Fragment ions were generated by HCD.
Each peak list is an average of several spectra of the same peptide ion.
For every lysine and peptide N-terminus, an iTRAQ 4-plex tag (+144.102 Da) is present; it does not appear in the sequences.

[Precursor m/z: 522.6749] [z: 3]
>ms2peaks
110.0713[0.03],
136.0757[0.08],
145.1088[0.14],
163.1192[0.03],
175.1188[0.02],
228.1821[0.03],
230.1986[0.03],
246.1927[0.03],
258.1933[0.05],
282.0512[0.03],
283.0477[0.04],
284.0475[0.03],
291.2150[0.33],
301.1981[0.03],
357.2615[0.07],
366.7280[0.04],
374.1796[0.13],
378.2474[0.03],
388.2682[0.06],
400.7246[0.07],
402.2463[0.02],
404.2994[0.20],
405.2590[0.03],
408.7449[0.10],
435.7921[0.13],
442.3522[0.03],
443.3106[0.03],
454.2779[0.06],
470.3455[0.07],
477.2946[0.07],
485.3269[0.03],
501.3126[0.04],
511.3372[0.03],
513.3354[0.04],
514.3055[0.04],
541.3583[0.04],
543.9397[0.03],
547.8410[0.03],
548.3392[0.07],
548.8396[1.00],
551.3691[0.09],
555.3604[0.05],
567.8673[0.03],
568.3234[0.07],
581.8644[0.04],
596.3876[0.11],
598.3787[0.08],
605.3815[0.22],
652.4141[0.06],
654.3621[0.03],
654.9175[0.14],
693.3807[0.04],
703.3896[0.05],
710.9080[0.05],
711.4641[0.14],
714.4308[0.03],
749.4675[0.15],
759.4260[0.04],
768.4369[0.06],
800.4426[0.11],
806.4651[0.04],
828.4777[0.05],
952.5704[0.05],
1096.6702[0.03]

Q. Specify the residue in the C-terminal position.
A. Lysine, written K.

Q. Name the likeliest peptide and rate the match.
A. IVIPEKGHIK (high, 99%)

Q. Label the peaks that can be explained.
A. imm(H) = 110.0713; cleaved tag = 145.1088; a1 = 230.1986; b1 = 258.1933; y1 = 291.2150; b2 = 357.2615; internal-EK = 402.2463; y2 = 404.2994; y5++ = 435.7921; a3 = 442.3522; b3 = 470.3455; b7++ = 513.3354; y3 = 541.3583; y7++ = 548.8396; b8++ = 581.8644; y4 = 598.3787; y8++ = 605.3815; y9++ = 654.9175; internal-PEKGH = 693.3807; internal-PEKGHI = 806.4651; y7 = 1096.6702

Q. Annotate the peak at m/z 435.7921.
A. Identity of m/z 435.7921: y5++ - the last 5 residues (KGHIK), charge 2+.